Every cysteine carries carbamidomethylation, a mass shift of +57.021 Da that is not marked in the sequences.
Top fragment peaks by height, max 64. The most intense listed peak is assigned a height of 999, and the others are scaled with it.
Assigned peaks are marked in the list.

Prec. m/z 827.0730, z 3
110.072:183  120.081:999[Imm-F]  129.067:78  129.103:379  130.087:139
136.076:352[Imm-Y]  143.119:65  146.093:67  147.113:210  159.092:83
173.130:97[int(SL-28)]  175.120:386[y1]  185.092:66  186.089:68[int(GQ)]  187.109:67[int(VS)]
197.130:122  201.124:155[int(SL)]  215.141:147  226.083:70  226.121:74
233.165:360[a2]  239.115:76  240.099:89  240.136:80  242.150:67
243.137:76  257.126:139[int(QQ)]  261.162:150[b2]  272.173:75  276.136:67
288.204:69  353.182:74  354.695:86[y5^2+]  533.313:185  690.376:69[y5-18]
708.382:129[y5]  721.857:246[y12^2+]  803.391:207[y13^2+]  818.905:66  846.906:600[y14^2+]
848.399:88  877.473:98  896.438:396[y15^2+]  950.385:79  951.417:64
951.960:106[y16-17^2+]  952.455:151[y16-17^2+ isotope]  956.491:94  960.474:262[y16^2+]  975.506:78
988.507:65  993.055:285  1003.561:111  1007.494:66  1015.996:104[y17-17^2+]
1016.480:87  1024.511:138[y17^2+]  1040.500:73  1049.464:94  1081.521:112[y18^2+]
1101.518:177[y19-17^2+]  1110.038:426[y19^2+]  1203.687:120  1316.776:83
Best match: FLGNQQVSYGQSLSFDYRVDR
Confidence in the match: 99%
Elemental formula: C110H163N31O35
Calculated monoisotopic mass: 2478.1928 Da
Mass error: +1.8 ppm
From protein: Laminin subunit gamma-2 (LAMC2, Q13753)
Location: 257-277

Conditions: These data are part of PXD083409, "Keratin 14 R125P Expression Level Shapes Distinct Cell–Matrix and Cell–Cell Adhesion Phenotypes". Species of origin: Homo sapiens. Cells grown 72 h, crosslinked with DTBP, lysed in RIPA, cell bodies washed off, adhesion complexes scraped, acetone-precipitated, in-gel trypsin digested; nanoLC-MS/MS (UltiMate 3000, Q Exactive HF, 60 min gradient), Mascot/Scaffold spectral counting. The sample: material: integrin adhesion complexes from keratinocytes; time: 72 h culture; extract: DTBP-crosslinked integrin adhesion complex isolation, in-gel trypsin digestion. The peptides come from proteins digested with trypsin. Data were collected on Q Exactive HF.